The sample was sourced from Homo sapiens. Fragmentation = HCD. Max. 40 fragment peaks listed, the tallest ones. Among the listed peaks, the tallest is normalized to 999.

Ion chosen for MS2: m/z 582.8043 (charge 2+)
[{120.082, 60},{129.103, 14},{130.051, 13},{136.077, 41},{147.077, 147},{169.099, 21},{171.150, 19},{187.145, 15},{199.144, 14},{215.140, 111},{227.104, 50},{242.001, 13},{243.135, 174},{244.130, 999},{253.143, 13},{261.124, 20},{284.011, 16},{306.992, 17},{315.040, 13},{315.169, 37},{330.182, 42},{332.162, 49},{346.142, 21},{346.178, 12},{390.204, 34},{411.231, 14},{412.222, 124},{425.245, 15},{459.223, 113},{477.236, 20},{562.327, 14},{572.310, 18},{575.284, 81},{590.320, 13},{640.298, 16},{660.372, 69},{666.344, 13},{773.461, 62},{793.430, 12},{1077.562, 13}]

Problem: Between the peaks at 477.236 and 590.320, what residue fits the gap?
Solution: Delta = 113.084; match: leucine or isoleucine (L/I) (residue mass 113.084).

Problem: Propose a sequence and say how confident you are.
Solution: LEFSIYPAPQ
Est. probability: 99%
Next best: n/a

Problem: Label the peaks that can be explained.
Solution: 120.082 = immonium F, 130.051 = y1-NH3, 136.077 = immonium Y, 147.077 = y1, 169.099 = internal PA, 215.140 = a2, 227.104 = y2-NH3, 243.135 = b2, 244.130 = y2, 261.124 = internal YP, 315.169 = y3, 332.162 = internal YPA, 390.204 = b3, 412.222 = y4, 459.223 = b4-H2O, 477.236 = b4, 562.327 = a5, 572.310 = b5-H2O, 575.284 = y5, 590.320 = b5

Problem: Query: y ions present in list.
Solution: y1, y2, y3, y4 and y5.

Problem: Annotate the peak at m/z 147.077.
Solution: m/z 147.077 represents y1, namely the last residue (Q), charge 1+.